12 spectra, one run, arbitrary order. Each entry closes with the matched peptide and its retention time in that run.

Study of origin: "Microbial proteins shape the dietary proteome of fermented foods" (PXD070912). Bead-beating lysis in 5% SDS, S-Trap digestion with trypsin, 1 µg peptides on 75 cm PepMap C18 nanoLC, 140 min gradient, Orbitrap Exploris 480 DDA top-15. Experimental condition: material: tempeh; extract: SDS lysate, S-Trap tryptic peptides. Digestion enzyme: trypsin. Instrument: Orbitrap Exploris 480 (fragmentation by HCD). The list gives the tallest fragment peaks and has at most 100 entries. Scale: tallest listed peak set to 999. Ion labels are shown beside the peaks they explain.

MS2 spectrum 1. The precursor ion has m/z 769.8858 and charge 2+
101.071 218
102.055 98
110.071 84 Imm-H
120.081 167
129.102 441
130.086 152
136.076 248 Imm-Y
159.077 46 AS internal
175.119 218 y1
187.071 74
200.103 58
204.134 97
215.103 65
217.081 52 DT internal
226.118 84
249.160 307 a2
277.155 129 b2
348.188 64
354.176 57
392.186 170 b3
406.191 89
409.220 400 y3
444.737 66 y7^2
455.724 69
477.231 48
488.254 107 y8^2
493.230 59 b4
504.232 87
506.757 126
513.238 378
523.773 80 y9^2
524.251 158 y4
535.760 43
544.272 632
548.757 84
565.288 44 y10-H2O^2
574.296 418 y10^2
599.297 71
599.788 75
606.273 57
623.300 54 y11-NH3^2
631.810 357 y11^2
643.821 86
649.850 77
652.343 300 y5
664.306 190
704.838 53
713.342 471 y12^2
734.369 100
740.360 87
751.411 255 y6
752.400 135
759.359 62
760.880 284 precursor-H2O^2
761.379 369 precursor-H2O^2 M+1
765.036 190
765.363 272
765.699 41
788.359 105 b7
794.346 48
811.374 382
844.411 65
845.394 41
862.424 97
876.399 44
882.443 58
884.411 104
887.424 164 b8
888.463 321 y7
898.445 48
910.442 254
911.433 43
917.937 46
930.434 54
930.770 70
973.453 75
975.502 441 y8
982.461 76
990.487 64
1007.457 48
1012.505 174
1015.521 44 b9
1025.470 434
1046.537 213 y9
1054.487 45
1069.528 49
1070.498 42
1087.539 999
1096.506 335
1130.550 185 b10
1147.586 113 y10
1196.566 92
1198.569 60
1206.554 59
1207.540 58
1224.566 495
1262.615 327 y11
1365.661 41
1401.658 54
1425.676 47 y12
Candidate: IYDTASHVKDYAR - 99%
Retention time: 39.9 min

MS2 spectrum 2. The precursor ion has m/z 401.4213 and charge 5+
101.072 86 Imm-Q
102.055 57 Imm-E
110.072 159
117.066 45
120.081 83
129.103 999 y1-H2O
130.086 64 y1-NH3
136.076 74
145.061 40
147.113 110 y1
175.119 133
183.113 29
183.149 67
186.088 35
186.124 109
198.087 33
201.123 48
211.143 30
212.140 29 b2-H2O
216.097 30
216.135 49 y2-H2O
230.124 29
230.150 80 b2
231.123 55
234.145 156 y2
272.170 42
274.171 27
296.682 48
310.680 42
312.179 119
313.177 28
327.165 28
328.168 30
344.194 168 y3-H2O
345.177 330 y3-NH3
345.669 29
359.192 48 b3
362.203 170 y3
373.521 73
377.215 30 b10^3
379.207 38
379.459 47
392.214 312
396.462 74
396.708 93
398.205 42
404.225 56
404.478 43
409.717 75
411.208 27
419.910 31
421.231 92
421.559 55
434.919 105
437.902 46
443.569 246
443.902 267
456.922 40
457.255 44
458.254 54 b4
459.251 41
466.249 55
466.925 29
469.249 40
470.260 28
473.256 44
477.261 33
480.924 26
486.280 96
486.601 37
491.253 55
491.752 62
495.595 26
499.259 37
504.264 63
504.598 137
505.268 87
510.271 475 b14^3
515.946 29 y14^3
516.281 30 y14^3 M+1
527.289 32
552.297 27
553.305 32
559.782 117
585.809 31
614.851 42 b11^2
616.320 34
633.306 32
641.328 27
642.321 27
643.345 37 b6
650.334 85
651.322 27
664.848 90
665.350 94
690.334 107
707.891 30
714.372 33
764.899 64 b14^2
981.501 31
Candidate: TKEVGQKTKEVGQDIQSK - 99%
Retention time: 32.5 min

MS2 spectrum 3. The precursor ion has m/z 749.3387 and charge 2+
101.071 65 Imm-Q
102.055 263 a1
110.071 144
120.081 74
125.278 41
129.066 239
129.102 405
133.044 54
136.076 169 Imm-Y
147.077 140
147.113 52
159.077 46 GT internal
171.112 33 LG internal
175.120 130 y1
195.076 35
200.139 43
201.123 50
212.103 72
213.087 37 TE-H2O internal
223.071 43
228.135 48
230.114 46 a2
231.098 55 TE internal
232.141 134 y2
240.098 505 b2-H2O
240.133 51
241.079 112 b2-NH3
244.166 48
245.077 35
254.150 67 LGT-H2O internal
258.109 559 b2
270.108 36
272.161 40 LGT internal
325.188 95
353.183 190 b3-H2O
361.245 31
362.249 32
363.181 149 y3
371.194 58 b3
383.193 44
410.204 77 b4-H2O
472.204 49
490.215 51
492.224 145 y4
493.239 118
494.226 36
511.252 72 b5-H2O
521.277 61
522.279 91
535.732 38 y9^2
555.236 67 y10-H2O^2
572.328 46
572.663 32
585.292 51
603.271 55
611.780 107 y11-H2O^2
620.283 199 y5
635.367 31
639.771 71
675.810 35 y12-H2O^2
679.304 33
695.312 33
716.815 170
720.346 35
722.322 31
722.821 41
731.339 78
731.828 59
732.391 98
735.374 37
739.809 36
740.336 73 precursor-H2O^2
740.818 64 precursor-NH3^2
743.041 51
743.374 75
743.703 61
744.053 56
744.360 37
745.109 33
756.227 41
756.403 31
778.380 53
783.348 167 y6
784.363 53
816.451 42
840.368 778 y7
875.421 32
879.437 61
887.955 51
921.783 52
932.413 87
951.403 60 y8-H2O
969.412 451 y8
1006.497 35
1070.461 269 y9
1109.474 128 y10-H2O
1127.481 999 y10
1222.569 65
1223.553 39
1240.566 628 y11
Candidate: EQLGTEGYQEMGR - 99%
Retention time: 50.7 min

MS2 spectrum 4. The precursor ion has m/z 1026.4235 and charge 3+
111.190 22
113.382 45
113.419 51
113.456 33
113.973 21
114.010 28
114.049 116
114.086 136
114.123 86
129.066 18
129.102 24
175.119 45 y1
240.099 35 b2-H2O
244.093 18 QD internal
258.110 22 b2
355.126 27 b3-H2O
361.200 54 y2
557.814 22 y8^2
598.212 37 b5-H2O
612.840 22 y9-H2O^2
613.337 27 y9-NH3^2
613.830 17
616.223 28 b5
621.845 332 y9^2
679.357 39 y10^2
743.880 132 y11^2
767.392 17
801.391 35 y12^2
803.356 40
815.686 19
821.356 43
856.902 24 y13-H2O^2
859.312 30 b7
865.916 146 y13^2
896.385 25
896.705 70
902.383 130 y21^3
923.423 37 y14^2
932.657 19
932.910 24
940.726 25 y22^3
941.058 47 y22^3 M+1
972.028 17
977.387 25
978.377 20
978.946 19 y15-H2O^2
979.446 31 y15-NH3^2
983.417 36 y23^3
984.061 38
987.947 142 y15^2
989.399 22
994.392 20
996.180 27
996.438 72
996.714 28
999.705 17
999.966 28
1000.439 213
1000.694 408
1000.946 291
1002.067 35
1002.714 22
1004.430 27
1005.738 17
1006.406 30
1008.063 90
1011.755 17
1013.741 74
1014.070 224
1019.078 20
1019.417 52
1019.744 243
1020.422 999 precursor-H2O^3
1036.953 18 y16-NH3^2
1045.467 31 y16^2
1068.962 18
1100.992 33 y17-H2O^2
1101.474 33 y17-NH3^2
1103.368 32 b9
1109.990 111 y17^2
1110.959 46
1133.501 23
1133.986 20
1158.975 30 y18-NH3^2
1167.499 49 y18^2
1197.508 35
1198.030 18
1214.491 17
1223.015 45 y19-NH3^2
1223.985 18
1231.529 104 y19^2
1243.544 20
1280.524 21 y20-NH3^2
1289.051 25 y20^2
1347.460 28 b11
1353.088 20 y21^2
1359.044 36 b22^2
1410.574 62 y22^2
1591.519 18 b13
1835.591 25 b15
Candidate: EQDQDQDEDEDEDEDQPRKSREWR - 99%
Retention time: 34.6 min

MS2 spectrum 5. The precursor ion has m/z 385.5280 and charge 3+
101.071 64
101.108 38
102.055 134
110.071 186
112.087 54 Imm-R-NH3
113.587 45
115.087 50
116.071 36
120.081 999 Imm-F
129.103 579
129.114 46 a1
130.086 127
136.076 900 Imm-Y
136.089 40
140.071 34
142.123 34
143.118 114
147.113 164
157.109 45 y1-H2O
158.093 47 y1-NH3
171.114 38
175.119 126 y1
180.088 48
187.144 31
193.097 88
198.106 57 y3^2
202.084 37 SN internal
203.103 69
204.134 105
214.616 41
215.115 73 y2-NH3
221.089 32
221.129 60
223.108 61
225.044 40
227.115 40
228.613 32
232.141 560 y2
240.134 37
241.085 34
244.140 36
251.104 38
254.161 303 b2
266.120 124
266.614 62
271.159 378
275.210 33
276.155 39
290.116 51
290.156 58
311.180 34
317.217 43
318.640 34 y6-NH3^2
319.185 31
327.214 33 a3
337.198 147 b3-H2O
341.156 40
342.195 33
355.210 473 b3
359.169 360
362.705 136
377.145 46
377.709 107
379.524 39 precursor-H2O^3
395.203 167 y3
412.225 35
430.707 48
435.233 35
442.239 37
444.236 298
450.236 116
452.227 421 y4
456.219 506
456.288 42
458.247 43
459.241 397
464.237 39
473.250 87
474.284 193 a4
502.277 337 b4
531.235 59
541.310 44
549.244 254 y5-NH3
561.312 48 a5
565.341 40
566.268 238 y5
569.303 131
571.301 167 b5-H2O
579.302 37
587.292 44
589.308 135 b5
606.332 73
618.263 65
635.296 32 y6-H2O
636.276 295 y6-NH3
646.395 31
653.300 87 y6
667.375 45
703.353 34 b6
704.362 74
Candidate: RPTFSNGYGR - 99%
Retention time: 36.8 min

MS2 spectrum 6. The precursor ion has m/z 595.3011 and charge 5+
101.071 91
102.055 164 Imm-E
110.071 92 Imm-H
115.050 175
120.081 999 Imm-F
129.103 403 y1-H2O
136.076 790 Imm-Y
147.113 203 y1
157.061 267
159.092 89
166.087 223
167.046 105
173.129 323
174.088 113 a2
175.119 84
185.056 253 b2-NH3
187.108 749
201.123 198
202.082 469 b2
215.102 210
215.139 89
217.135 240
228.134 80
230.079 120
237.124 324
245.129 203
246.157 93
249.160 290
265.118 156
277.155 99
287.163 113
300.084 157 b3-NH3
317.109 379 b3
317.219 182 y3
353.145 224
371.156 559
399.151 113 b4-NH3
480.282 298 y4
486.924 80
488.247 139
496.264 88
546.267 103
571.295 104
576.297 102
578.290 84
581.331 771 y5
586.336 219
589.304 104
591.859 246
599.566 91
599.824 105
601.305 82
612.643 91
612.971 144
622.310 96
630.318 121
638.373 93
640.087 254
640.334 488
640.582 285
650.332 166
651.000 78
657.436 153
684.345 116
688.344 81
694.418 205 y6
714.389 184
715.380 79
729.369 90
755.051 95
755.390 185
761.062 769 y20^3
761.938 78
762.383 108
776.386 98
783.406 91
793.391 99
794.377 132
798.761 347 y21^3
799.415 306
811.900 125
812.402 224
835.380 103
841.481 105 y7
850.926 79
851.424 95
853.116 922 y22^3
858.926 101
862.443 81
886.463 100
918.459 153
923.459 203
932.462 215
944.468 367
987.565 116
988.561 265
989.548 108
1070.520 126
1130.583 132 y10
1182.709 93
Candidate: SNDVYLPRDEAFGHLKSSDFLTYGLK - 99%
Retention time: 80.8 min

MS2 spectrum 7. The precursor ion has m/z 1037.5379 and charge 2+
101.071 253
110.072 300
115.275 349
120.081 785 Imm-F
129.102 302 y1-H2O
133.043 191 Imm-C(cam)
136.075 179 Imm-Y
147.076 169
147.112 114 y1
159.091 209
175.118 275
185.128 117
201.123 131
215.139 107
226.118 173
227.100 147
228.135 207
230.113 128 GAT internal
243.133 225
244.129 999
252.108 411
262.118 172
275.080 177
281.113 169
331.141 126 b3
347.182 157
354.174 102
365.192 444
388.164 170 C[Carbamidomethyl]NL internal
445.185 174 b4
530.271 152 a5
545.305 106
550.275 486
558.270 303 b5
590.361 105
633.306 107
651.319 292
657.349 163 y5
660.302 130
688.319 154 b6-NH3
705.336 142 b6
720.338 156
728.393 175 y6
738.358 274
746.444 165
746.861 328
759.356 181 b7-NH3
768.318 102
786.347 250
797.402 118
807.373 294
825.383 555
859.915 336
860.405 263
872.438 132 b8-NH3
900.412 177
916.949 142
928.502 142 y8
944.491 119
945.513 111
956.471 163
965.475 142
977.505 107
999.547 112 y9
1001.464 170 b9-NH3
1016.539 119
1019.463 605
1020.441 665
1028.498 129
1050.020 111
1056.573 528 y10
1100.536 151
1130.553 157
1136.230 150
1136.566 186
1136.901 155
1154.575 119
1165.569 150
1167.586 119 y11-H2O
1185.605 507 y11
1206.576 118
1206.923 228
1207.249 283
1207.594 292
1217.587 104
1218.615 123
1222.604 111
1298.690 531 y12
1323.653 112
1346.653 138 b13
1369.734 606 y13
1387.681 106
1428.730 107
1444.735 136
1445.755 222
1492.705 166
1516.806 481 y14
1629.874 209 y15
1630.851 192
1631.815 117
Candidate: AVC[Carbamidomethyl]NLFALEGATVAFTYVK - 99%
Retention time: 110.7 min

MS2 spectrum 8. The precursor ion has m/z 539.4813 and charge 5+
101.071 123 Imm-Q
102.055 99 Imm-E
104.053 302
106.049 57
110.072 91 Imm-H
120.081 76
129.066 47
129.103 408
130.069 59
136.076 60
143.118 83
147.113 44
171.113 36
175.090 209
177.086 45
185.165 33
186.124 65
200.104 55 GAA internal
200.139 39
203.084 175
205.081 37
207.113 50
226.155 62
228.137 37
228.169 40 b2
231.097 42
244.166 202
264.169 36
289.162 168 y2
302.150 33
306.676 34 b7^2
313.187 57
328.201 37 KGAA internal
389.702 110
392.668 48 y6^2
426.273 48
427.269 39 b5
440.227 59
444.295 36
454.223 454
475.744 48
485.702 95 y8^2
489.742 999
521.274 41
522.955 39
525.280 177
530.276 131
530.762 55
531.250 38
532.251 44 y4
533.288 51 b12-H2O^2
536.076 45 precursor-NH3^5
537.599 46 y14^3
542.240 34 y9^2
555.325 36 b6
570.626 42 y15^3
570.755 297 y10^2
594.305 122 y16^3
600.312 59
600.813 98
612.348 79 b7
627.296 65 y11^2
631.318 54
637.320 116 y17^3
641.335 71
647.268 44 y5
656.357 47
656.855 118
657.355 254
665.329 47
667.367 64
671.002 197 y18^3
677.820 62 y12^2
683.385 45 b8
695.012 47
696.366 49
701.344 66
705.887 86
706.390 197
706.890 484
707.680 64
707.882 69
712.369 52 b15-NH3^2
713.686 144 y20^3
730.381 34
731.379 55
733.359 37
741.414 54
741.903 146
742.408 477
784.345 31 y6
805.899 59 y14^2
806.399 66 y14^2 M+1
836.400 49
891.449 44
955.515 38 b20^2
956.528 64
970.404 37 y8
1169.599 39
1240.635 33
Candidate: VKGAAQGATEAVKQTLGLGEHDQDNR - 99%
Retention time: 52.5 min

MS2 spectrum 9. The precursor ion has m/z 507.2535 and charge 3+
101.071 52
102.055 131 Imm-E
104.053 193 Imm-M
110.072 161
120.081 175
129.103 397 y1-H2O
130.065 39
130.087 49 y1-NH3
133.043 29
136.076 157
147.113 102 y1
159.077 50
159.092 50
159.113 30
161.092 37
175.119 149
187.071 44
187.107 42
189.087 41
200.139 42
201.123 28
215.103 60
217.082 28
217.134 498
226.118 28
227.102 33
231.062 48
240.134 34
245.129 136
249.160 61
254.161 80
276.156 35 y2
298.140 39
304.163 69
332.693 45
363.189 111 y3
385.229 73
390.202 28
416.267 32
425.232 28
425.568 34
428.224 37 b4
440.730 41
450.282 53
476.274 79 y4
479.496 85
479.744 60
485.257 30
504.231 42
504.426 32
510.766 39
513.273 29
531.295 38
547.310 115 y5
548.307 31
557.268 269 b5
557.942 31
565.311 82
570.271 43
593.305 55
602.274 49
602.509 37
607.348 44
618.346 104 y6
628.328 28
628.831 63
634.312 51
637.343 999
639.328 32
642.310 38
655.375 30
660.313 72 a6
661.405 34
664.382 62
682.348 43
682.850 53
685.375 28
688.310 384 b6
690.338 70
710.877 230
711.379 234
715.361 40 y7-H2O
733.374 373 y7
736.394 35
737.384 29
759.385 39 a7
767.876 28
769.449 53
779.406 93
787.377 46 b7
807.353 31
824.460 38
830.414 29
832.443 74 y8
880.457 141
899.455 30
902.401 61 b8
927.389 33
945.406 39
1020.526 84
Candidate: GRDVEMVDAALSEK - 99%
Retention time: 54.9 min

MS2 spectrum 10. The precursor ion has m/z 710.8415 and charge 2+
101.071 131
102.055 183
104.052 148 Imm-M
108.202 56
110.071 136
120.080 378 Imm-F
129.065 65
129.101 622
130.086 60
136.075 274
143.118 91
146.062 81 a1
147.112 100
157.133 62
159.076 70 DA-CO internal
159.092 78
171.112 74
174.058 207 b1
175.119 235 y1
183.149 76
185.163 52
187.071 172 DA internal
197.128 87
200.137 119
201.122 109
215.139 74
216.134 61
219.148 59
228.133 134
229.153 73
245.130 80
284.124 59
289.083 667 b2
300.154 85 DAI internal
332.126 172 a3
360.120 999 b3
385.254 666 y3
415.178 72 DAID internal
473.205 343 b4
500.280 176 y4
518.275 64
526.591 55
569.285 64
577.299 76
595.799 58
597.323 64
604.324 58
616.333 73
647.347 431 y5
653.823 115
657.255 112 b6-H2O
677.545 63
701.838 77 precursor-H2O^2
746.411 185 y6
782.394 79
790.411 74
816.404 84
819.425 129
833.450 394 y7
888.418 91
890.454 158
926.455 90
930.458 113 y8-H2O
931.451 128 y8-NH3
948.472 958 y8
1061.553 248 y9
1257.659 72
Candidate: [Acetyl]-MDAIDSVFDPLR - 99%
Retention time: 123.0 min

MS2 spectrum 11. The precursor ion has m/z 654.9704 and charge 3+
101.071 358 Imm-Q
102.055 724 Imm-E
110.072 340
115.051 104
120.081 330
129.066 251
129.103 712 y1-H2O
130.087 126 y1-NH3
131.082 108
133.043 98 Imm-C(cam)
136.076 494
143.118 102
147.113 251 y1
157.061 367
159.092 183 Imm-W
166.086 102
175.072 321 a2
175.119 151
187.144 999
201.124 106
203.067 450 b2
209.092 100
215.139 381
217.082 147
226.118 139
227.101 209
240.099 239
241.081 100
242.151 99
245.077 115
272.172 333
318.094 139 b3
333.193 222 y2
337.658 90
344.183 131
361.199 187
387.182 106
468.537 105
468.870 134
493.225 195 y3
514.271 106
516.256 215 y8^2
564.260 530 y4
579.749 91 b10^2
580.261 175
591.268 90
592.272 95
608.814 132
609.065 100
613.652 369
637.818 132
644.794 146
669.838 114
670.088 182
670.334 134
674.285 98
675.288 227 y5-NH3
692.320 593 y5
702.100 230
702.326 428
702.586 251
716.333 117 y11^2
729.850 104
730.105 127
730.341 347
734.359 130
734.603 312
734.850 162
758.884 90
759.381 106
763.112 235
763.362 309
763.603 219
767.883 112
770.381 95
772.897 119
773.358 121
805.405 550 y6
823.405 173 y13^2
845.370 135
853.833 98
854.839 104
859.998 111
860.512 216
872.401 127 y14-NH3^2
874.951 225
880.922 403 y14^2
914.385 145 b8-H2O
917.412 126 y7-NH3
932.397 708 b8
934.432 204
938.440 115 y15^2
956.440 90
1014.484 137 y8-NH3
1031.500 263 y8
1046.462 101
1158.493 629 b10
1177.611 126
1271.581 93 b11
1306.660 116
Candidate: SDDTLREDPELQAC[Carbamidomethyl]WK - 99%
Retention time: 61.7 min

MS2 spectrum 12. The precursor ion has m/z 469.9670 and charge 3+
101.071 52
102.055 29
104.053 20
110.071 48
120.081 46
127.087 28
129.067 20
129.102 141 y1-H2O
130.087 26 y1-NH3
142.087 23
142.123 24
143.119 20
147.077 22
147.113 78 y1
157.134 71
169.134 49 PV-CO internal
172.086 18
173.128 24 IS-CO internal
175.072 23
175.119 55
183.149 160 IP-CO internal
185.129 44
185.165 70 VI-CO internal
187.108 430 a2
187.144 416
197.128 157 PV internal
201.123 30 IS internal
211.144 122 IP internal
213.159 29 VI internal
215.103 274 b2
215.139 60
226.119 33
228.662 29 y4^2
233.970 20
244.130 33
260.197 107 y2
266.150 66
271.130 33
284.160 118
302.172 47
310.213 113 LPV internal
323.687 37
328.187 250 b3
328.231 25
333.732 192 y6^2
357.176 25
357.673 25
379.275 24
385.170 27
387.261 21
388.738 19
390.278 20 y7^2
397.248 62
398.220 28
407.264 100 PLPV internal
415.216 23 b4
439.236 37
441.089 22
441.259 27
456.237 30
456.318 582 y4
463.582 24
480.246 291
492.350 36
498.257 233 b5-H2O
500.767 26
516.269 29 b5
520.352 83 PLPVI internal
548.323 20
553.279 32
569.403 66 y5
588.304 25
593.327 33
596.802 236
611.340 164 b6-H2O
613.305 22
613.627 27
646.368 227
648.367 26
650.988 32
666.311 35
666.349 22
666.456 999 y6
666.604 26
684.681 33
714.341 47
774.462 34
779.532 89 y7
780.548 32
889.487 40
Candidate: DVISTIIPLPVIK - 99%
Likely interfering peptide: TISSEDKPFNLR [z=3] - y1 175.119, b2 215.139, b3 302.172, y5 646.368, y6 774.462, y7 889.487
Retention time: 116.5 min